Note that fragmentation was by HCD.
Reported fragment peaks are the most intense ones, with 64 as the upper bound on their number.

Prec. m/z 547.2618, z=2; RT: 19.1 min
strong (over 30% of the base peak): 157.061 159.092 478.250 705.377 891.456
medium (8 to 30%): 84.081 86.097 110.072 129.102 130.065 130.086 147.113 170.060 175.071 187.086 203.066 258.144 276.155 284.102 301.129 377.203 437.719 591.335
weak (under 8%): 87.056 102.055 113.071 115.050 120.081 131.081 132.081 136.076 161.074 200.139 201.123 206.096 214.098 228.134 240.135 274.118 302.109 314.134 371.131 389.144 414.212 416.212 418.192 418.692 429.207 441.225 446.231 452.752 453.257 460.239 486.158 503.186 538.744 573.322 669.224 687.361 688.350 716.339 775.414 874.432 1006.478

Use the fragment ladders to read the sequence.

A neutral mass of 1092.509 Da follows from the precursor at m/z 547.2618 with charge 2+.

Reading from the C-terminal end, the y series starts at water plus a proton (19.018):
y1 147.113: +128.095 = K
y2 276.155: +129.042 = E
y3 377.203: +101.048 = T
y4 478.250: +101.047 = T
y5 591.335: +113.085 = L/I
y6 705.377: +114.042 = N
y7 891.456: +186.079 = W
y8 1006.478: +115.022 = D
Interval from the last y ion to the full peptide (MH+): 87.04 = S

b series read N-terminus first; origin at a proton (1.007):
b2 203.066: +202.059 = maybe A + M, or D + S; order not shown
b3 389.144: +186.078 = W
b4 503.186: +114.042 = N

Matched peptide: SDWNLTTEK. Calculated mass: 1092.509 Da. The ladders do not distinguish L from I.

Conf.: 99%
Assignments:
84.08: K-NH3 immonium
86.10: L/I immonium
87.06: N immonium
102.06: E immonium
129.10: y1-H2O
130.09: y1-NH3
147.11: y1
159.09: W immonium
175.07: a2
200.14: int(NL-CO)
203.07: b2
228.13: int(NL)
258.14: y2-H2O
276.16: y2
301.13: int(WN)
371.13: b3-H2O
377.20: y3
389.14: b3
414.21: int(WNL)
437.72: y7-NH3++
446.23: y7++
460.24: y4-H2O
478.25: y4
486.16: b4-NH3
503.19: b4
538.74: prec-NH3++
573.32: y5-H2O
591.34: y5
687.36: y6-H2O
688.35: y6-NH3
705.38: y6
874.43: y7-NH3
891.46: y7
1006.48: y8